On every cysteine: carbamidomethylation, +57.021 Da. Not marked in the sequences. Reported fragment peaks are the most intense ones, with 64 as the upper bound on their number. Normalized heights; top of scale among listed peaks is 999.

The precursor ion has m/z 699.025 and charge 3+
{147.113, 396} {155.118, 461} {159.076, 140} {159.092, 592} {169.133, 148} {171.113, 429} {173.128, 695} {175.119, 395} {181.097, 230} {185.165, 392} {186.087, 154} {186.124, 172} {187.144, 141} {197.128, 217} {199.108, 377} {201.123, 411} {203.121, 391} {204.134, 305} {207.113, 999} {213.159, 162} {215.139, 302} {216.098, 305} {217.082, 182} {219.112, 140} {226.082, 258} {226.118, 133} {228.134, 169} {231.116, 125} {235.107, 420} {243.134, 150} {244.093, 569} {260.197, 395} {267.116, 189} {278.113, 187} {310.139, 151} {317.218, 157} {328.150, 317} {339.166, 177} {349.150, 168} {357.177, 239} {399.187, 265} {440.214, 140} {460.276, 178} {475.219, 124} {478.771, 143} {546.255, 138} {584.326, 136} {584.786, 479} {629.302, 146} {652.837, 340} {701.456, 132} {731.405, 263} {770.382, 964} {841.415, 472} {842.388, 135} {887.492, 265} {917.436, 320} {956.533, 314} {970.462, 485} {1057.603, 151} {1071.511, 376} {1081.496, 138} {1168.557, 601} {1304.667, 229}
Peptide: AYNELTVGTDNTDLKAELK
Conf.: good, 90%
Monoisotopic mass: 2094.0481 Da
Share of listed intensity explained: 17%
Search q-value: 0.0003
Source protein: Extracellular solute-binding protein (GKE10_10315, A0A844DIU3)
Residues: 51-69
Stretches of unproven order: A1-Y2, E4-V7, G8-D13, L14-K15, A16-E17
Fragment assignments:
y1 147.113
y2 260.197
y4 460.276
y6 701.456
y12 1304.667
y12^2 652.837
b2 235.107
b3 349.150
a2 207.113
Likely also present: LVQGLGVGNGSVIGK/2 at m/z 699.41, with y2 204.134, b2 213.159, y3 317.218, y8 731.405, y10 887.492, y12 1057.603

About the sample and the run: Enzyme used for proteolysis: trypsin. Recorded with HCD fragmentation (instrument: Q Exactive).